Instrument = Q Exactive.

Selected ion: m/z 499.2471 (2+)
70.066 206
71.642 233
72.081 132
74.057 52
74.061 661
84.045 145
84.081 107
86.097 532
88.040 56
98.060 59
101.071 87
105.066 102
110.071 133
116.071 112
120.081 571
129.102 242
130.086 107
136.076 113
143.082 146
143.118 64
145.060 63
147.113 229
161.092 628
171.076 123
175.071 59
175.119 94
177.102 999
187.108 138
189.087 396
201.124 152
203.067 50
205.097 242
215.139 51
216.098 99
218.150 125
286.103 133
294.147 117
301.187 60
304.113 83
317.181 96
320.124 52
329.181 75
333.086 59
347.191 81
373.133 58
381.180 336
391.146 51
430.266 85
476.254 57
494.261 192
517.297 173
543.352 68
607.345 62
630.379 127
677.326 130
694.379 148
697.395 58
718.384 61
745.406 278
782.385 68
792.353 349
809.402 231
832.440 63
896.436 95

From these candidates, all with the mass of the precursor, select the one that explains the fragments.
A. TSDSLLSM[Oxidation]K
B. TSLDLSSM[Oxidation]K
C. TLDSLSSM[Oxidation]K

A, sequence TSDSLLSM[Oxidation]K. The b and y ions that match come to 11 for A, 6 for B and 5 for C.

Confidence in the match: 0.99
What each peak is: {"74.061": "a1+", "84.081": "imm. K-NH3", "86.097": "imm. L/I", "88.040": "imm. D", "129.102": "y1-H2O+", "130.086": "y1-NH3+", "147.113": "y1+", "161.092": "a2+", "171.076": "b2-H2O+", "175.071": "internal-SD-CO", "189.087": "b2+", "201.124": "internal-SL", "203.067": "internal-SD", "286.103": "b3-H2O+", "294.147": "y2+", "304.113": "b3+", "317.181": "y3-CH4SO+", "373.133": "b4-H2O+", "381.180": "y3+", "391.146": "b4+", "430.266": "y4-CH4SO+", "476.254": "y4-H2O+", "494.261": "y4+", "543.352": "y5-CH4SO+", "607.345": "y5+", "630.379": "y6-CH4SO+", "694.379": "y6+", "745.406": "y7-CH4SO+", "809.402": "y7+", "832.440": "y8-CH4SO+", "896.436": "y8+"}